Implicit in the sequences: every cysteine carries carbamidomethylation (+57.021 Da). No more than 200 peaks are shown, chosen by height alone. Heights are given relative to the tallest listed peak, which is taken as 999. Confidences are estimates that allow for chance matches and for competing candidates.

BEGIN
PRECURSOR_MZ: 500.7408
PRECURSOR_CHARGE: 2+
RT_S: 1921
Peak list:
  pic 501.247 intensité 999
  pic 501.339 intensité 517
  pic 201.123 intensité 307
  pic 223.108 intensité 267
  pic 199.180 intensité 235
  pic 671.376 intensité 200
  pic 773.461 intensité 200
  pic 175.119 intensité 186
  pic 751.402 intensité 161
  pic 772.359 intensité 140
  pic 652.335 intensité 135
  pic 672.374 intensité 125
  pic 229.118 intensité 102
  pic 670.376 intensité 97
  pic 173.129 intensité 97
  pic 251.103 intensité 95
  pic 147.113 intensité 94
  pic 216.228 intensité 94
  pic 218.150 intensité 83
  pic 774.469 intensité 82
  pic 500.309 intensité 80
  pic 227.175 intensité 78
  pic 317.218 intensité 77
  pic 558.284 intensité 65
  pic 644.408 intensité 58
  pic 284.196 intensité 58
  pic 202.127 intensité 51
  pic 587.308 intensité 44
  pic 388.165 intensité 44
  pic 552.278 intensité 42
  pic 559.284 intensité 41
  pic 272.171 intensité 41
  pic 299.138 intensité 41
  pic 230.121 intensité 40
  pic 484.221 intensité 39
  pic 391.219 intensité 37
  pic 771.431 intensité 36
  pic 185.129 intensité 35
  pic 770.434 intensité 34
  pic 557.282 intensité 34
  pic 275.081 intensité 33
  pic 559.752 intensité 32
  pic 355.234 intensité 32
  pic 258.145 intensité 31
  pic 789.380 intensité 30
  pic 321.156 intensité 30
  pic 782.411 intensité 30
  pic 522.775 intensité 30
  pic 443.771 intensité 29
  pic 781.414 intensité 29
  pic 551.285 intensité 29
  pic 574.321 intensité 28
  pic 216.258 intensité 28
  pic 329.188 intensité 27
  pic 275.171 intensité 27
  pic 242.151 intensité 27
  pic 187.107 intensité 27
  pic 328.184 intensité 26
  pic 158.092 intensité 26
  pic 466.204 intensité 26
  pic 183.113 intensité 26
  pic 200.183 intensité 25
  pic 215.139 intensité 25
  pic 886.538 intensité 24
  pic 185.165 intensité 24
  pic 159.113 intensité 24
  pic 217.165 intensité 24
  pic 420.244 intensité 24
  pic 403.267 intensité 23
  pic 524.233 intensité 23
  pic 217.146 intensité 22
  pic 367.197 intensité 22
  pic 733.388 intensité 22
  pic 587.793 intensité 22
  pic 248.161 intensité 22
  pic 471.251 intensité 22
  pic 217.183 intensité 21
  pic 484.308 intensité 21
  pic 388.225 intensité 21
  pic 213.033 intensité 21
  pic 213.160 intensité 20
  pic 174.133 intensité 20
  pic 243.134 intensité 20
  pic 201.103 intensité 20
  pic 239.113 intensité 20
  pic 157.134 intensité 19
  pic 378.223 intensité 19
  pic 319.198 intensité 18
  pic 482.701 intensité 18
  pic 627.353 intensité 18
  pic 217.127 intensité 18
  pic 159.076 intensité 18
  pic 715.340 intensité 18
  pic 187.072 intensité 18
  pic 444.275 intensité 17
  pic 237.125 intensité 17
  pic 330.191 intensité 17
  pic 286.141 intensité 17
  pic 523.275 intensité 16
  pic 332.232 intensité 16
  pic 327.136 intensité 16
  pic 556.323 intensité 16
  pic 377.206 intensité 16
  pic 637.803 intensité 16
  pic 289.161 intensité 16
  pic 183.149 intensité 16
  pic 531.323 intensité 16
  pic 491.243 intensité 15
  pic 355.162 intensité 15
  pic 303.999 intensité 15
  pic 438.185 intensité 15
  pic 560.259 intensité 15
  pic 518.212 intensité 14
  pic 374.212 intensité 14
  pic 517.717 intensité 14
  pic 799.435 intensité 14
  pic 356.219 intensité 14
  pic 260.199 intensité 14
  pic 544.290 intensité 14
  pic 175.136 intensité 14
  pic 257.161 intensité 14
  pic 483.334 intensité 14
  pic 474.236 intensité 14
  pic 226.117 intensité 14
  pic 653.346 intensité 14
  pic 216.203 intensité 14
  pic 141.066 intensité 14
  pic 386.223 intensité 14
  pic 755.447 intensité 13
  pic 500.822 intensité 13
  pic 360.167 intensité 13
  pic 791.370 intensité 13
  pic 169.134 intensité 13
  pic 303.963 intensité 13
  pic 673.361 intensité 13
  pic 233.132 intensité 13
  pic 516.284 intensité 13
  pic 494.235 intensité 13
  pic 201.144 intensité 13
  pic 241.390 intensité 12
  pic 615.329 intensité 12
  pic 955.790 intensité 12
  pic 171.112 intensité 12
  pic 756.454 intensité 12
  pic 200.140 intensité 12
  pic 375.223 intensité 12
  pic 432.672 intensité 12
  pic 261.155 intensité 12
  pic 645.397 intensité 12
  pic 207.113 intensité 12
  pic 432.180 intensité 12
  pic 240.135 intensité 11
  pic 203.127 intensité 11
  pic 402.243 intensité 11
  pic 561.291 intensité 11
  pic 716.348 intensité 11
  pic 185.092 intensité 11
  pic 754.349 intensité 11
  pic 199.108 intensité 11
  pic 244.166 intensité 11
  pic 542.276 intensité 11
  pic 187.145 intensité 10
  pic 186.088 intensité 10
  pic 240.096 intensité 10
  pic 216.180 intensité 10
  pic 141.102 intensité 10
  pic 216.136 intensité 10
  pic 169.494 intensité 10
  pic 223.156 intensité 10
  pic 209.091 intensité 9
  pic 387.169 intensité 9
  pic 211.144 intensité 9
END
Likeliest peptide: DLGYGQGYK 98%
Formula: C45H65N11O15 | Theoretical neutral mass: 999.4662 Da | Precursor error: +0.9 ppm | Explained intensity: 12% | Protein: ATPase WRNIP1 (WRNIP1, A6QR70)
Fragment assignments:
y1+: 147.113
y3+: 367.197
y5+: 552.278
y6+: 715.340
y7+: 772.359
b2+: 229.118
b3+: 286.141
a2+: 201.123
a3+: 258.145
a2+ 13C: 202.127
b2+ 13C: 230.121
y6+ 13C: 716.348
Looks chimeric with: LIELQAGKK, 2+, precursor 500.31. Ions: b2+ 227.175, y3+ 332.232, b3+ 356.219, y4+ 403.267, y5+ 531.323, y6+ 644.408, y8+ 886.538

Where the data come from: Source organism: Bos taurus. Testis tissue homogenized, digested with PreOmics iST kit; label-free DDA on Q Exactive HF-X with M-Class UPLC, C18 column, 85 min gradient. Experimental condition: material: testes parenchyma. Digestion enzyme: trypsin. The experiment used HCD for fragmentation.